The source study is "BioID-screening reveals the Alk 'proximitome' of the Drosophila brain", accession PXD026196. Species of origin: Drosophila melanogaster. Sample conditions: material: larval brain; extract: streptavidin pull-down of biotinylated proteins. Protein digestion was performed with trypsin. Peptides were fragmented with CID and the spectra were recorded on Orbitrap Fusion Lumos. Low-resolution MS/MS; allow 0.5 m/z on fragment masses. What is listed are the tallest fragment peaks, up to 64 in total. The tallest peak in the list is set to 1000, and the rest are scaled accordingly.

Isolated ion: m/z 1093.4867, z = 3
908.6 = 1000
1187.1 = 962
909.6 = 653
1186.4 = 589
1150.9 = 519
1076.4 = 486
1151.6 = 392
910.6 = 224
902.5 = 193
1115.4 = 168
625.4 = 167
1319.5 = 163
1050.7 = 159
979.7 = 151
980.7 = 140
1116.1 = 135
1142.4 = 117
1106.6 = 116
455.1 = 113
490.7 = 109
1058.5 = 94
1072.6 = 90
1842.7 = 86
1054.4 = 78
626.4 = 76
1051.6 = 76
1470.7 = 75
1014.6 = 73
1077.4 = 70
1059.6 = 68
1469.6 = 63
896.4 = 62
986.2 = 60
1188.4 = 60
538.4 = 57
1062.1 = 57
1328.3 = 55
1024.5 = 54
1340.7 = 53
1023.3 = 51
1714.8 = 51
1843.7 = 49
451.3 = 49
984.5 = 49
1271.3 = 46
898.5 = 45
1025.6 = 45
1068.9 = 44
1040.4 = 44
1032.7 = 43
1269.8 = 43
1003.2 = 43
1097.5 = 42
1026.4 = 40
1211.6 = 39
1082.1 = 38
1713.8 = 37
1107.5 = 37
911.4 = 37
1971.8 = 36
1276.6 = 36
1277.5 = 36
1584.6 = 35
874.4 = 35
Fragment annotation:
451.3,y1+ +K[+304.2071]
538.4,y2+ +S
625.4,y3+ +S
908.6,y6+ +PSV
455.1,y6++
979.7,y7+ +A
490.7,y7++
1050.7,y8+ +A
896.4,b5+
1024.5,b6+ +Q
986.2,b14++
1115.4,b16++ +EE
1150.9,b17++ +A
1186.4,b18++ +A
1032.7,y8-H2O+
1340.7,y22-H2O++
626.4,y3+ M+1
909.6,y6+ M+1
1025.6,b6+ M+1
1051.6,y8+ M+1
Matches:
  [+304.2071]-M[+15.9949]EDAEQADEEDEEEEEAAPSVSSK[+304.2071] [0.90]
Mods: a TMTpro tag on the N-terminus, oxidation on M1 and a TMTpro tag on K24
Formula: C120[13C]14H210N28[15N]4O60S
Theoretical neutral mass: 3277.4437 Da
Precursor mass error: -1.6 ppm
Intensity explained: 47%
Bonds covered: 9 of 23
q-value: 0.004
From protein: DNA topoisomerase 2 (Top2, P15348)
Location: 1078-1101